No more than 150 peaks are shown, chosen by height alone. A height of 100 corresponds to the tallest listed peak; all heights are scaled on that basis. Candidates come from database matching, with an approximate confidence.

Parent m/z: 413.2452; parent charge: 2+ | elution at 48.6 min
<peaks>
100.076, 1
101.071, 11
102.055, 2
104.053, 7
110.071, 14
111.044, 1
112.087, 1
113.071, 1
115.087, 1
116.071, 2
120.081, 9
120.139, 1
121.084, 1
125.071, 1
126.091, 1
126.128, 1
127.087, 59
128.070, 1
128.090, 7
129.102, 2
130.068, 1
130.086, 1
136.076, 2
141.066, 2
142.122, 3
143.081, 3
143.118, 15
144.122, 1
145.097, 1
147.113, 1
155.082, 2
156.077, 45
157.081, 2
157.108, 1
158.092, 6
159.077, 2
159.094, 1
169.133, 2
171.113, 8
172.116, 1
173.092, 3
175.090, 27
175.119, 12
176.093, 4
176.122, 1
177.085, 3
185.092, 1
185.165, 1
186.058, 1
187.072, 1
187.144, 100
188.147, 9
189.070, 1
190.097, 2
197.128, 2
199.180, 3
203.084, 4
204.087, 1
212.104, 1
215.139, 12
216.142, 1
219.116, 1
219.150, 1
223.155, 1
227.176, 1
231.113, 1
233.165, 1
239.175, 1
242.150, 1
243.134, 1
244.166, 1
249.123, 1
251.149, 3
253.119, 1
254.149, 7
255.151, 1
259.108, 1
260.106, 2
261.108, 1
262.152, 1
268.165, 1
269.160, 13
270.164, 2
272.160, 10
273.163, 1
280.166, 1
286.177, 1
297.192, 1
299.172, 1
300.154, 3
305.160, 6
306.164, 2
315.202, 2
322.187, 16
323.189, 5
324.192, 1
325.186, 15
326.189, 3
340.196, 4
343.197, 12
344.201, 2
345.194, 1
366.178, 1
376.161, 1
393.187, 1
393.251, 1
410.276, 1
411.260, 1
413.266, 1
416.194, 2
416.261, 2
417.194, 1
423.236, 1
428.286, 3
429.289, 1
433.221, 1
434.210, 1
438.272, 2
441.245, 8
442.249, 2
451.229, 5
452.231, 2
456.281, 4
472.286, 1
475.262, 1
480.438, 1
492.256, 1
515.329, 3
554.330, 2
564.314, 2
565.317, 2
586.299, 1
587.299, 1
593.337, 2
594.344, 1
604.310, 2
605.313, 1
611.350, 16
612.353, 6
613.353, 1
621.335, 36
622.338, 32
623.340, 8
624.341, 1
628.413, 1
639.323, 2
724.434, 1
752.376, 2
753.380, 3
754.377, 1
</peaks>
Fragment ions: 110.071 (imm. H); 143.118 (LG-28 internal); 144.122 (LG-28 internal 13C); 145.097 (TA-28 internal); 155.082 (TA-18 internal); 156.077 (y1); 157.081 (y1 13C); 171.113 (LG internal); 172.116 (LG internal 13C); 173.092 (TA internal); 187.144 (a2); 188.147 (a2 13C); 197.128 (b2-18); 215.139 (b2); 216.142 (b2 13C); 244.166 (a3); 251.149 (y2-18); 254.149 (b3-18); 255.151 (b3-18 13C); 268.165 (ITA-18 internal); 269.160 (y2); 270.164 (y2 13C); 272.160 (b3); 273.163 (b3 13C); 286.177 (ITA internal); 322.187 (y3-18); 323.189 (y3-18 13C); 324.192 (y3-18 13C2); 340.196 (y3); 343.197 (GITA internal); 344.201 (GITA internal 13C); 423.236 (y4-18); 441.245 (y4); 442.249 (y4 13C); 554.330 (y5); 593.337 (y6-18); 594.344 (y6-18 13C); 611.350 (y6); 612.353 (y6 13C); 613.353 (y6 13C2); 724.434 (y7)
First choice: TLGITALH (very strong, 99%)
Molecular formula: C37H64N10O11 | Monoisotopic mass: 824.4756 Da | Precursor error: +0.3 ppm | Intensity explained: 47% | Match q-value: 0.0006 | Source protein: Small ribosomal subunit protein uS11A (RpS14a, C0HKA0) | Location: 87-94 | Organism: Drosophila melanogaster | Observed mass: 824.476 Da | Peptide ends: one end was not made by the enzyme | Order taken from the database: none

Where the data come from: Biological source: Drosophila melanogaster. Digestion protease: trypsin. Fragmentation by HCD; spectra measured on Q Exactive.